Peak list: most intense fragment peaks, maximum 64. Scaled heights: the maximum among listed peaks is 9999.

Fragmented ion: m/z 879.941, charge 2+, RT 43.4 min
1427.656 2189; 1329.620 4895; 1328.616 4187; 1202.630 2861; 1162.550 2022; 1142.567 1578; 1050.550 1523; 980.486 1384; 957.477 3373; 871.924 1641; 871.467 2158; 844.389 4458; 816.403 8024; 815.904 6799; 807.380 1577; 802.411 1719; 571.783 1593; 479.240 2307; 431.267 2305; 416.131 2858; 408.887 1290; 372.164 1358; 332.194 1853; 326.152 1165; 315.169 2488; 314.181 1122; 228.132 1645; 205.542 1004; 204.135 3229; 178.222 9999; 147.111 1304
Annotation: 1329.620 -> b13 M+1; 844.389 -> b8; 1328.616 -> b13; 957.477 -> b9; 204.135 -> y2; 1202.630 -> y12; 315.169 -> y3-NH3; 431.267 -> y4; 1427.656 -> b14; 332.194 -> y3; 802.411 -> y8; 1142.567 -> b11; 147.111 -> y1; 314.181 -> y3-H2O
Suggested sequence: M[Oxidation]QD[Dehydrated]AITSVINAADVQGK - fair, 75%; M[Oxidation]QDAIT[Dehydrated]SVINAADVQGK - speculative, 5%
The site of the modification is ambiguous.
Observed mass: 1757.867 Da

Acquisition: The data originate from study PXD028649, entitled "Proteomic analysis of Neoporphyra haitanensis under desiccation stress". Taxon: Pyropia haitanensis. Sample conditions: material: thalli; treatment: desiccation to 5% relative water content. The sample was digested using trypsin. Instrument: Orbitrap Fusion Lumos; fragmentation: HCD.